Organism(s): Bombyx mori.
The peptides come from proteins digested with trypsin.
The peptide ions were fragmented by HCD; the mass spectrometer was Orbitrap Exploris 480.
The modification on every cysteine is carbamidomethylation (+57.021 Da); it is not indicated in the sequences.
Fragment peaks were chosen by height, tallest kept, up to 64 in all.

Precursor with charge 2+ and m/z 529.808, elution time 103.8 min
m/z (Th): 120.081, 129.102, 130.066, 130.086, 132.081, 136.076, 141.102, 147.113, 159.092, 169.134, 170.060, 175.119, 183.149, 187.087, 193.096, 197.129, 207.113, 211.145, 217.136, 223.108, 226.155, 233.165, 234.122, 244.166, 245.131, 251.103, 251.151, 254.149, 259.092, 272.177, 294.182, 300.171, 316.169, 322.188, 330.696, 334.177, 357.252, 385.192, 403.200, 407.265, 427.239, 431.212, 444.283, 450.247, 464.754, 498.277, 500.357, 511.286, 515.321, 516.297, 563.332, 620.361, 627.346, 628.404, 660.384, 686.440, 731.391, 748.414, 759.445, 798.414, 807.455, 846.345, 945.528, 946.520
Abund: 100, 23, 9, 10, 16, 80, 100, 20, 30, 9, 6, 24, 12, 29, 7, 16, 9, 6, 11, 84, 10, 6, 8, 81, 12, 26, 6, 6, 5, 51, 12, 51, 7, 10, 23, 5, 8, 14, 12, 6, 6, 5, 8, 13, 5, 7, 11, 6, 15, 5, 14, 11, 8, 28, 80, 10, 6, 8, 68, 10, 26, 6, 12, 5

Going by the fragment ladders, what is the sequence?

A precursor at m/z 529.808 with charge 2+ means a neutral mass of 1057.601 Da.

y ions: C-terminus first, starting mass water plus a proton (19.018):
y1 147.113: +128.095 = K
y2 244.166: +97.053 = P
y3 357.252: +113.086 = L/I
y4 444.283: +87.031 = S
y5 515.321: +71.038 = A
y6 628.404: +113.083 = L/I
y7 759.445: +131.041 = M
y8 945.528: +186.083 = W
Gap between the last y ion and the whole peptide (MH+): 113.08 = L/I

The b series is read from the N-terminus and starts from a proton (1.007):
b2 300.171: +299.164 = possibly L/I + W (order not shown)
b3 431.212: +131.041 = M

LWMLASLPK is the matched peptide, and its calculated mass is 1057.599 Da. The ladders do not distinguish L from I.

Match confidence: confident
Explained peaks:
129.10 → y1-H2O
130.09 → y1-NH3
147.11 → y1
159.09 → imm W
226.16 → y2-H2O
244.17 → y2
272.18 → a2
300.17 → b2
316.17 → MLA internal
357.25 → y3
403.20 → MLAS internal
431.21 → b3
444.28 → y4
464.75 → y8-NH3++
515.32 → y5
628.40 → y6
759.45 → y7
945.53 → y8
Probably mixed in: SYFPIQFR (2+, m/z 529.28): y1 175.12, b2 251.10, y2 322.19, y3 450.25, y4 563.33, y5 660.38, y6 807.46